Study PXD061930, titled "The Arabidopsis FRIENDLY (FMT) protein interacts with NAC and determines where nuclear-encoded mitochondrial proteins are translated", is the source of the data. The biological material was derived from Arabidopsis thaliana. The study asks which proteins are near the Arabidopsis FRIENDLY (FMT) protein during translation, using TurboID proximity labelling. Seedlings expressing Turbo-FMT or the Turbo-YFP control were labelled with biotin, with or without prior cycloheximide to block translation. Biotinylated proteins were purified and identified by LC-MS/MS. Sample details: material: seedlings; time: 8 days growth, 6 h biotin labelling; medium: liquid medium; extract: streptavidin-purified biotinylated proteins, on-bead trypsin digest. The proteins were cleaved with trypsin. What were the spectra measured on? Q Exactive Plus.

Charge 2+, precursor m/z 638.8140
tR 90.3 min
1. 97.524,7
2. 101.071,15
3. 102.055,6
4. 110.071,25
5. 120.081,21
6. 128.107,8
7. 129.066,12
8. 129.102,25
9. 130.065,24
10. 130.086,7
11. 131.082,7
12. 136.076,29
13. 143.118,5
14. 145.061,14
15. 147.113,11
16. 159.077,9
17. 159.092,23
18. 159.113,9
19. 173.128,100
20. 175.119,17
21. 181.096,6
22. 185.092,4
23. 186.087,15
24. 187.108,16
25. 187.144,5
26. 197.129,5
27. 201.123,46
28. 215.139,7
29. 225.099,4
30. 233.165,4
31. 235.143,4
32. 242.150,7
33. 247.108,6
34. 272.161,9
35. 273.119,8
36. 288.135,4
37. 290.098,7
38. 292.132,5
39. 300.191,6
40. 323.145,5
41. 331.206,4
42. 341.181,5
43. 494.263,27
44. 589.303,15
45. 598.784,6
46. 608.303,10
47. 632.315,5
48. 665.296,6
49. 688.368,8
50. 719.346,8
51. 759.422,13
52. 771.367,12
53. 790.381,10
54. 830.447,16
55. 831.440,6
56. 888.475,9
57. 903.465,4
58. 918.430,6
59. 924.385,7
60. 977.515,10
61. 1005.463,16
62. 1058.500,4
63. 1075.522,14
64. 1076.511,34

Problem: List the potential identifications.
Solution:
  SIASFYNPSYK: 99%

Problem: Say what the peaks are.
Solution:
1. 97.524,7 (unknown)
2. 101.071,15 (unknown)
3. 102.055,6 (unknown)
4. 110.071,25 (unknown)
5. 120.081,21 (imm(F))
6. 128.107,8 (unknown)
7. 129.066,12 (unknown)
8. 129.102,25 (y_1-H2O)
9. 130.065,24 (unknown)
10. 130.086,7 (y_1-NH3)
11. 131.082,7 (AS-CO internal)
12. 136.076,29 (imm(Y))
13. 143.118,5 (unknown)
14. 145.061,14 (unknown)
15. 147.113,11 (y_1)
16. 159.077,9 (AS internal)
17. 159.092,23 (unknown)
18. 159.113,9 (unknown)
19. 173.128,100 (a_2)
20. 175.119,17 (unknown)
21. 181.096,6 (unknown)
22. 185.092,4 (PS internal)
23. 186.087,15 (unknown)
24. 187.108,16 (unknown)
25. 187.144,5 (unknown)
26. 197.129,5 (unknown)
27. 201.123,46 (b_2)
28. 215.139,7 (unknown)
29. 225.099,4 (unknown)
30. 233.165,4 (unknown)
31. 235.143,4 (unknown)
32. 242.150,7 (unknown)
33. 247.108,6 (unknown)
34. 272.161,9 (b_3)
35. 273.119,8 (unknown)
36. 288.135,4 (unknown)
37. 290.098,7 (unknown)
38. 292.132,5 (unknown)
39. 300.191,6 (unknown)
40. 323.145,5 (unknown)
41. 331.206,4 (unknown)
42. 341.181,5 (b_4-H2O)
43. 494.263,27 (y_4)
44. 589.303,15 (unknown)
45. 598.784,6 (unknown)
46. 608.303,10 (y_5)
47. 632.315,5 (unknown)
48. 665.296,6 (unknown)
49. 688.368,8 (unknown)
50. 719.346,8 (unknown)
51. 759.422,13 (unknown)
52. 771.367,12 (y_6)
53. 790.381,10 (unknown)
54. 830.447,16 (unknown)
55. 831.440,6 (unknown)
56. 888.475,9 (unknown)
57. 903.465,4 (unknown)
58. 918.430,6 (y_7)
59. 924.385,7 (unknown)
60. 977.515,10 (unknown)
61. 1005.463,16 (y_8)
62. 1058.500,4 (y_9-H2O)
63. 1075.522,14 (unknown)
64. 1076.511,34 (y_9)
Apparently also in the isolation window: SVLFAAVGTAGQR, charge 2, m/z 638.85; its peaks: y_1 175.119, b_2 187.108, b_3 300.191, y_6 589.303, y_9 830.447, y_10 977.515